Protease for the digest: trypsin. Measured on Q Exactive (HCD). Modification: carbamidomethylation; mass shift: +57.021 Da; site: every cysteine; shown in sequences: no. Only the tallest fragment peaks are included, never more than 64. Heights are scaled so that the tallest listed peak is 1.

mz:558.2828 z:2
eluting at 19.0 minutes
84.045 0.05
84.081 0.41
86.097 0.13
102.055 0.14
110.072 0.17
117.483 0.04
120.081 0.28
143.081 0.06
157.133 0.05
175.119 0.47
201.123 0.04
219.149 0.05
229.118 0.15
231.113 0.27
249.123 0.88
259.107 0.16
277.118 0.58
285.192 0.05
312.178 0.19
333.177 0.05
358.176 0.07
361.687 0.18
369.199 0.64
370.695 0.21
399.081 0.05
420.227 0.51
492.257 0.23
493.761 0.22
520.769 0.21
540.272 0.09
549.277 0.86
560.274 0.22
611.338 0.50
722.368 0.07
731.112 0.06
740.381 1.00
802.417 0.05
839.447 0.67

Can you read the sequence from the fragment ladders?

Converting the precursor at m/z 558.2828 (2+) to neutral mass gives 1114.551 Da.

y series, reading in from the C-terminus, initial value water plus a proton (19.018):
y1 175.119: +156.101 = R
y2 312.178: +137.059 = H
y3 369.199: +57.021 = G
y? 611.338: +242.139 = possibly E + L/I, or K + N (order not shown)
y? 740.381: +129.043 = E
y? 839.447: +99.066 = V
Gap between the last y ion and the whole peptide (MH+): 276.11 = possibly E + F (order not shown)

That gives <gap 276.11>VE<gap 242.139>GHR; these steps do not settle the rest.

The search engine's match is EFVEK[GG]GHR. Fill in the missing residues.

276.11: EF, 276.111 by calculation
242.139: K[GG], 242.138 by calculation
Calculated mass 1114.552 Da; observed 1114.551 Da.

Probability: 99%
Fragment annotation: imm E-H2O (84.045); a1+ (102.055); imm H (110.072); imm F (120.081); y1+ (175.119); internal VE-CO (201.123); internal VE (229.118); a2+ (249.123); b2-H2O+ (259.107); b2+ (277.118); y2+ (312.178); b3-H2O+ (358.176); y5-H2O++ (361.687); y3+ (369.199); y5++ (370.695); y6++ (420.227); y7++ (493.761); parent-H2O++ (549.277); y4+ (611.338); y5-H2O+ (722.368); y5+ (740.381); y6+ (839.447)